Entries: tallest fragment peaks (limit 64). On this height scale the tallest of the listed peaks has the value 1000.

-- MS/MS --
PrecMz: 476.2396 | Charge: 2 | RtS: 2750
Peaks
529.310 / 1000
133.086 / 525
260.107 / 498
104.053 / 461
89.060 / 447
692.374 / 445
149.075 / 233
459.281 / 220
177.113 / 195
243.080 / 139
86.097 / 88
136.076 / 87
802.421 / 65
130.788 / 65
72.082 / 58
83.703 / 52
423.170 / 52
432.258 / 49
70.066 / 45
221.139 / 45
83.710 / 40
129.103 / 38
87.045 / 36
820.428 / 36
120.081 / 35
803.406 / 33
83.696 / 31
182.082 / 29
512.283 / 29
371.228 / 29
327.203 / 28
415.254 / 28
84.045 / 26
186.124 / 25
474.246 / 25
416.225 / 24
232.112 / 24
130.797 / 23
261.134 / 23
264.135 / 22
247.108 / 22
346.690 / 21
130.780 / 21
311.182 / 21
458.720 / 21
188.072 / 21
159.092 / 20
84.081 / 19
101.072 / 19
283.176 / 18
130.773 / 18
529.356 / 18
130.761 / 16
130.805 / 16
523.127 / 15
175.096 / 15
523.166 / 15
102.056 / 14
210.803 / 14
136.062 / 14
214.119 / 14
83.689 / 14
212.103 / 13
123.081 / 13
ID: MQYPGRSL
Confidence: very high
Also possible: none in contention
Mods: none | Calculated mass: 950.4644 Da | Mass error: +0.3 ppm | Intensity explained: 55% | Cleavages seen: 4 of 7 | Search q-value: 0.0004 | From protein: ATP-dependent RNA helicase DDX24 (DDX24, Q9GZR7) | Residues: 584-591 | Protein's organism: Homo sapiens | Measured neutral mass: 950.465 Da
Matched peaks:
70.066	immonium P
84.045	immonium Q-NH3
86.097	immonium L/I
101.072	immonium Q
104.053	immonium M
136.076	immonium Y
232.112	a2
243.080	b2-NH3
260.107	b2
311.182	int. PGR
346.690	y6++
423.170	b3
432.258	y4
474.246	int. YPGR
512.283	y5-NH3
529.310	y5
692.374	y6
802.421	y7-H2O
803.406	y7-NH3
820.428	y7

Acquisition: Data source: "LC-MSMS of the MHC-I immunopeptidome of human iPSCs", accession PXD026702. The sample was obtained from Homo sapiens. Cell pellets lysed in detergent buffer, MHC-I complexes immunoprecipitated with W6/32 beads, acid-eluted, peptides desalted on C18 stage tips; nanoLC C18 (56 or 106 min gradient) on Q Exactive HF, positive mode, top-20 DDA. Sample conditions: strain: Fibro-iPSC; material: cells; treatment: interferon gamma; dose: 40 ng/mL; time: 72 hours; extract: MHC class I immunoprecipitation (W6/32). Sample preparation did not include digestion with a protease. Acquisition instrument: Q Exactive HF.